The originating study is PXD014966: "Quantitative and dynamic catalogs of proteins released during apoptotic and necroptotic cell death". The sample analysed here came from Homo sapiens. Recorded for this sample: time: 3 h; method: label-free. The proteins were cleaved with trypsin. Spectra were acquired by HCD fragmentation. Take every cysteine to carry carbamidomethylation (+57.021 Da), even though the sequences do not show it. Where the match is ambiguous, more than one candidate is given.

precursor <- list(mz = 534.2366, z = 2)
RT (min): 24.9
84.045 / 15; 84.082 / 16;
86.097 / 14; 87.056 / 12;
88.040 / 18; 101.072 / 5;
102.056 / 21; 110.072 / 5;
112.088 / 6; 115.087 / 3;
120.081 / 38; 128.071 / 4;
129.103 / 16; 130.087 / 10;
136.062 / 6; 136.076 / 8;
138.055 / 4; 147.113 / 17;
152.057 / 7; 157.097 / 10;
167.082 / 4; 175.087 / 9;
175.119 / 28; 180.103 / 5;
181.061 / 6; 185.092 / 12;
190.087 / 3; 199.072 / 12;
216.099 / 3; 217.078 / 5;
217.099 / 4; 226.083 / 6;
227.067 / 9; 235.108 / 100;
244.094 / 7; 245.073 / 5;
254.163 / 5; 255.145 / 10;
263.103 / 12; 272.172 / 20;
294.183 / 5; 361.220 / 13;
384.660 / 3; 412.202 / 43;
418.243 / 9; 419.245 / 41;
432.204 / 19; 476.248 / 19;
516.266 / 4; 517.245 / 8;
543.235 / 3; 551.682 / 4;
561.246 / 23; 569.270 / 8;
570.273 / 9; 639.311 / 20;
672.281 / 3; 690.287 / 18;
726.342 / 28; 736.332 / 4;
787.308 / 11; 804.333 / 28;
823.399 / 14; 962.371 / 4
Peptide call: EDPSYDSVR - 0.99
Formula: C44H66N12O19; Precursor mass error: +1.8 ppm; Bonds covered: 6 of 8
Peak assignments: Imm-E-18 = 84.045, Imm-D = 88.040, a1 = 102.056, Imm-R-17 = 112.088, Imm-Y = 136.076, y1 = 175.119, b2-18 = 227.067, y3 = 361.220, y7^2 = 412.202, y4 = 476.248, y5 = 639.311, y6 = 726.342, y7 = 823.399